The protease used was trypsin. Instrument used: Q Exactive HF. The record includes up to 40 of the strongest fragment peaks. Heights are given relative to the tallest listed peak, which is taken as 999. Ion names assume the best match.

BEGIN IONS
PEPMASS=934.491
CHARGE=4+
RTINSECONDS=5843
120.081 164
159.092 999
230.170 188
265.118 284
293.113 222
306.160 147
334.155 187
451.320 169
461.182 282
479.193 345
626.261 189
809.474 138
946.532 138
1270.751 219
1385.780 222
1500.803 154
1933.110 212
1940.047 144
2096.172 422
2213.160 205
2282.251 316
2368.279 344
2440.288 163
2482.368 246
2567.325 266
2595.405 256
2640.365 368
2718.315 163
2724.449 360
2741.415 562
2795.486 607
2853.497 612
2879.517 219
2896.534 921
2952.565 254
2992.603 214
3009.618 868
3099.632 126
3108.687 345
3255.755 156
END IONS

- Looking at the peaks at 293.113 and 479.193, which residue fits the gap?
  Spacing 186.080 -> tryptophan (W), residue mass 186.079.

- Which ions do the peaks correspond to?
  120.08 = imm(F); 159.09 = imm(W); 265.12 = a2; 293.11 = b2; 451.32 = y1; 461.18 = b3-18; 479.19 = b3; 626.26 = b4; 1270.75 = y5; 1385.78 = y6; 1500.80 = y7; 1933.11 = y8; 2096.17 = y9; 2282.25 = y10; 2482.37 = y12; 2879.52 = y16-18; 2992.60 = y17-18

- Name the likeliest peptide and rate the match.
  {"EYWFVLTAENLSWYK(+304.21)DDEEK(+304.21)EK(+304.21)": "near certain, 99%"}

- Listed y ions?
  y1, y5, y6, y7, y8, y9, y10 and y12.

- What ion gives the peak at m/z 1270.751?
  What appears at m/z 1270.751 is y5, namely the last 5 residues (EEKEK), charge 1+.

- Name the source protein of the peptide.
  Dynamin-1 (Dnm1, P21575), residues 540 to 561.

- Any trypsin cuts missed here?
  2 missed: after K15 and K20.